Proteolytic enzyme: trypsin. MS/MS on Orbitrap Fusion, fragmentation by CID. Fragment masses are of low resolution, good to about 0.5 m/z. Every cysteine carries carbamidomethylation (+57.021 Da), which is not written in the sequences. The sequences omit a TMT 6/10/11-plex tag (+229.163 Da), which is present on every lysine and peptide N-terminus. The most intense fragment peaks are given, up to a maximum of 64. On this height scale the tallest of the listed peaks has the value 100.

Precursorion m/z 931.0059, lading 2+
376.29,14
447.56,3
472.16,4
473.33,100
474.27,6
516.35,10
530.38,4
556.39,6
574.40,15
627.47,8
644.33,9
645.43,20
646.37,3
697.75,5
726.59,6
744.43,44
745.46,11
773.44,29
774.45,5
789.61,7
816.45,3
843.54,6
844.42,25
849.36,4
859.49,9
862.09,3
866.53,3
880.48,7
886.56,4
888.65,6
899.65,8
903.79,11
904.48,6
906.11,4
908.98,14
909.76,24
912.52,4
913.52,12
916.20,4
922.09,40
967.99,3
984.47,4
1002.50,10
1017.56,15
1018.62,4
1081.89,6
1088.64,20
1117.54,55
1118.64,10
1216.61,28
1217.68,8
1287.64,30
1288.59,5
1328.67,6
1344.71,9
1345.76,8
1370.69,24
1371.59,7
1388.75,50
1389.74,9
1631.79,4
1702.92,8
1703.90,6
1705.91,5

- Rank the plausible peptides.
  #1 SAQQEASADVATPK (0.99)

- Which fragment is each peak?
  y1 at 376.29 | y2 at 473.33 | y3 at 574.40 | y4 at 645.43 | y5 at 744.43 | y6 at 859.49 | y8 at 1017.56 | y9 at 1088.64 | y10 at 1217.68 | b3 at 516.35 | b4 at 644.33 | b5 at 773.44 | b6 at 844.42 | b8 at 1002.50 | b9 at 1117.54 | b10 at 1216.61 | b11 at 1287.64 | b12 at 1388.75 | y3-H2O at 556.39 | y5-H2O at 726.59 | y7-H2O at 912.52 | y11-NH3 at 1328.67 | b8-H2O at 984.47 | b12-H2O at 1370.69 | a6 at 816.45 | y7-NH3 or b7-H2O at 913.52 | p-H2O++ at 922.09 | y2 isotope at 474.27 | y4 isotope at 646.37 | b5 isotope at 774.45 | y8 isotope at 1018.62 | b9 isotope at 1118.64 | b11 isotope at 1288.59 | b12 isotope at 1389.74

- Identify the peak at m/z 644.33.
  It is b4 at m/z 644.33: the first 4 residues (SAQQ), charge 1+.

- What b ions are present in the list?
  b3, b4, b5, b6, b8, b9, b10, b11 and b12.

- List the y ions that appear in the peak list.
  y1, y2, y3, y4, y5, y6, y8, y9 and y10.

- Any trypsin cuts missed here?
  None.